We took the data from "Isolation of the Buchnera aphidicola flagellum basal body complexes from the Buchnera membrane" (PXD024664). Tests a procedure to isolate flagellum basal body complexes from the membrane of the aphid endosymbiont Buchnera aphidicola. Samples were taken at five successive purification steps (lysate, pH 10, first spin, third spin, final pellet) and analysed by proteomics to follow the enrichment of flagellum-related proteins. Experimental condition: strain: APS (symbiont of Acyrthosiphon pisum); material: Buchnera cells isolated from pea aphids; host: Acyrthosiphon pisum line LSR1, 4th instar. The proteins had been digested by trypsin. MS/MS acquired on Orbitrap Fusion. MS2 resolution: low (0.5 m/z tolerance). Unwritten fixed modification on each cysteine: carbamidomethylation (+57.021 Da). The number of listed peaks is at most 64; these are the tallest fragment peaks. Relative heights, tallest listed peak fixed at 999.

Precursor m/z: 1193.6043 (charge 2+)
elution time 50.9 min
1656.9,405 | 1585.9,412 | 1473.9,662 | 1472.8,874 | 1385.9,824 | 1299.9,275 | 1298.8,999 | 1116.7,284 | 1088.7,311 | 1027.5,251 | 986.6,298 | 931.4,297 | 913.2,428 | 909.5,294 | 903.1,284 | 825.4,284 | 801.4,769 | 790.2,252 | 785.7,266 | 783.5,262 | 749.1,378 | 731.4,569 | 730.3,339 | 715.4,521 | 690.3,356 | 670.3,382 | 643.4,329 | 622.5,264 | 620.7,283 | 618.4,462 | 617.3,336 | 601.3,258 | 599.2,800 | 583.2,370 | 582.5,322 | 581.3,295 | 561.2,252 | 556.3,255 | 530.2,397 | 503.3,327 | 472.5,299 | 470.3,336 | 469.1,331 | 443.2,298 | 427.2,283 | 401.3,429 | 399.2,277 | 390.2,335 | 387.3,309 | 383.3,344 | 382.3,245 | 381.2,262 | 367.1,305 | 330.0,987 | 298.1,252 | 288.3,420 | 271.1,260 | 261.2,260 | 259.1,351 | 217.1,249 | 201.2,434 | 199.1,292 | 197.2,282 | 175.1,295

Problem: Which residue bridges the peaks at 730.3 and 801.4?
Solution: Gap: 71.1 | Match: alanine (A) | Residue mass: 71.0

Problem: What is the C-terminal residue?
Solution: R, that is, arginine.

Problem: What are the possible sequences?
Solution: AEEASEIAISSPLLEDIDLSGAR
Confidence: very high, 99%

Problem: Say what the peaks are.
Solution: 175.1 (y1), 201.2 (b2), 383.3 (b4-H2O), 390.2 (y4), 401.3 (b4), 470.3 (b5-H2O), 503.3 (y5), 599.2 (b6-H2O), 601.3 (y6-NH3 or y11^2+), 617.3 (b6), 618.4 (y6), 730.3 (b7), 731.4 (y7), 783.5 (b8-H2O), 801.4 (b8), 1088.7 (y10), 1298.8 (y12), 1299.9 (y12 isotope), 1385.9 (y13), 1472.8 (y14), 1473.9 (y14 isotope), 1585.9 (y15), 1656.9 (y16)

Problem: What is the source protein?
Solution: Cell division protein FtsZ (ftsZ, P57308), residues 236 to 258.

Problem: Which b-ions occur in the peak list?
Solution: b2, b4, b6, b7 and b8.

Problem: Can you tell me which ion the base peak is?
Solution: The annotation at m/z 1298.8 is y12, which stands for the last 12 residues (PLLEDIDLSGAR), charge 1+.

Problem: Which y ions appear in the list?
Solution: y1, y4, y5, y6, y7, y10, y12, y13, y14, y15 and y16.